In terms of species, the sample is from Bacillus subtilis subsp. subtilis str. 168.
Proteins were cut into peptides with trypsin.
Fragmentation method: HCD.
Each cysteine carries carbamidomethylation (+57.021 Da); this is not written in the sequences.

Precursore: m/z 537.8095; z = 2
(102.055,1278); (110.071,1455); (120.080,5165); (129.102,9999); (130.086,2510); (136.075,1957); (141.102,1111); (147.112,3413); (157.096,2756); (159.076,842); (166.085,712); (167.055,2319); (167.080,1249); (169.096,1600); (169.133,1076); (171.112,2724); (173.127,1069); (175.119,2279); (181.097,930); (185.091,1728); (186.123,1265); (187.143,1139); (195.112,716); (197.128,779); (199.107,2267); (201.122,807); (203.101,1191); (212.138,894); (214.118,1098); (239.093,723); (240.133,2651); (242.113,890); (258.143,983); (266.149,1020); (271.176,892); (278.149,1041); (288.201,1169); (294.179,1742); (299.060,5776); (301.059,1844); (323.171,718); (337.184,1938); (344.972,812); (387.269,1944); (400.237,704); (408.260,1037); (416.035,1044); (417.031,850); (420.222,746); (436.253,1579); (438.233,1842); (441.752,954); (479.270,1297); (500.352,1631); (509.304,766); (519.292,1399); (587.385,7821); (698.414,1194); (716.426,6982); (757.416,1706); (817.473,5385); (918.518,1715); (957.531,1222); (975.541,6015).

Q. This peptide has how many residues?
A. Length: 10 residues.

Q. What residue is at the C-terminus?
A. R = arginine.

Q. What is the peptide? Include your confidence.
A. VGTTESLVIR - 99%

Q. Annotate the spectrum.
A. imm E = 102.055, a2 = 129.102, b2 = 157.096, int GT = 159.076, int SL-28 = 173.127, y1 = 175.119, int TT-18 = 185.091, int SL = 201.122, int TT = 203.101, b3-18 = 240.133, b3 = 258.143, y2-17 = 271.176, y2 = 288.201, y3 = 387.269, y7-18^2 = 400.237, y9-18^2 = 479.270, y4 = 500.352, y5 = 587.385, y6-18 = 698.414, y6 = 716.426, y7 = 817.473, y8 = 918.518, y9-18 = 957.531, y9 = 975.541

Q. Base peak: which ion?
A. The identity of the m/z 129.102 peak is a2: the first 2 residues (VG), charge 1+, minus CO.

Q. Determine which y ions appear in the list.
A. y1, y2, y3, y4, y5, y6, y7, y8 and y9.